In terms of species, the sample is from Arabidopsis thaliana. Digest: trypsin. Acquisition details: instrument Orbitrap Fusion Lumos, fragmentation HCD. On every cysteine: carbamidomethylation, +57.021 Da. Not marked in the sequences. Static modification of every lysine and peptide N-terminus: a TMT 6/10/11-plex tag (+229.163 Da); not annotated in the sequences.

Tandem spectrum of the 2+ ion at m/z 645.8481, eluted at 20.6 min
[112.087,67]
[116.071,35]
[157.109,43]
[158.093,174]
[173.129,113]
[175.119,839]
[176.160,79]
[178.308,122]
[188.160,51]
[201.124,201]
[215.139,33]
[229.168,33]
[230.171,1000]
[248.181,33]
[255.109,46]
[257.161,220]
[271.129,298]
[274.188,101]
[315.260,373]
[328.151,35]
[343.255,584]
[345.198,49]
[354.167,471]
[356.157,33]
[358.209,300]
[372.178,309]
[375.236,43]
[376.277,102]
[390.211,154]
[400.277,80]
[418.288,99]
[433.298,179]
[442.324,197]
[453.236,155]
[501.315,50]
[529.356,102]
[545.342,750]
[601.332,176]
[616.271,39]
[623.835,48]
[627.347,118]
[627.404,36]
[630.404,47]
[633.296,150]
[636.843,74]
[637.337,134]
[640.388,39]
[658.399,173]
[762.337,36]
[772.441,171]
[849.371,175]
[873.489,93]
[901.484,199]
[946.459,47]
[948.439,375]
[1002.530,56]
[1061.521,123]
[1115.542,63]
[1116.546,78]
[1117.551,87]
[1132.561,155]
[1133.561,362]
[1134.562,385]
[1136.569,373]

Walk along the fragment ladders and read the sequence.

Taking the precursor at m/z 645.8481 with its charge of 2+, we get a neutral mass of 1289.682 Da.

The y-ion series, read from the C-terminus, with a start of 19.018 (water plus a proton):
y1 175.119: +156.101 = R
y3 390.211: +215.092 = possibly N + T, or Q + S (order not shown)
y5 633.296: +243.085 = possibly D + Q, or E + N, or G + W (order not shown)
y6 762.337: +129.041 = E
y7 849.371: +87.034 = S
y8 948.439: +99.068 = V
Remainder from the last y ion to MH+: 342.25 = L/I with the terminal +229.16

b ladder as read from the N-terminus, with a proton (1.007) as the base:
b1 343.255: +342.248 = L/I with the terminal +229.16
b2 442.324: +99.069 = V
b3 529.356: +87.032 = S
b4 658.399: +129.043 = E
b5 772.441: +114.042 = N
b6 901.484: +129.043 = E
b7 1002.530: +101.046 = T
Subtract the last b ion from the whole peptide (MH+, less water): 270.15 = possibly N + R (order not shown)

From b 1002.530, y 175.119 and the neutral mass: 114.05 = N

The matching peptide is IVSENETNR; 1289.678 Da is its calculated mass. Note that the steps do not separate L from I.

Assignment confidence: high
Assigned peaks: 112.087 Imm-R-NH3, 157.109 y1-H2O, 158.093 y1-NH3, 175.119 y1, 230.171 cleaved tag, 315.260 a1, 343.255 b1, 390.211 y3, 442.324 b2, 529.356 b3, 616.271 y5-NH3, 630.404 a4, 633.296 y5, 636.843 precursor-H2O++, 637.337 precursor-NH3++, 640.388 b4-H2O, 658.399 b4, 762.337 y6, 772.441 b5, 849.371 y7, 873.489 a6, 901.484 b6, 948.439 y8, 1002.530 b7